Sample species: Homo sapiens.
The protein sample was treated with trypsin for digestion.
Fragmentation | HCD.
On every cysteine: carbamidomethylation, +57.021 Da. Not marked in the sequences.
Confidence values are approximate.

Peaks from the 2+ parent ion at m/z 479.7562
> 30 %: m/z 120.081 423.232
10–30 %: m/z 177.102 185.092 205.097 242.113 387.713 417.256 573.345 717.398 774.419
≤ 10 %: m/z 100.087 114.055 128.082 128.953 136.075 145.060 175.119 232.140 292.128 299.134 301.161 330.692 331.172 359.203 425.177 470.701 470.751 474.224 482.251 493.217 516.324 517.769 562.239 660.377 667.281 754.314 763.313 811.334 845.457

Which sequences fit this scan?
[Acetyl]-AAGGSGVGGKR, probability 0.99

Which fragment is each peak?
ion	m/z
b1	114.055
int GS	145.060
y1	175.119
b2	185.092
b3	242.113
b4	299.134
y7²⁺	330.692
y8²⁺	359.203
y9²⁺	387.713
y4	417.256
y10²⁺	423.232
b6-H2O	425.177
precursor-H2O²⁺	470.751
y5	516.324
y6	573.345
y7	660.377
y8	717.398
y9	774.419
y10	845.457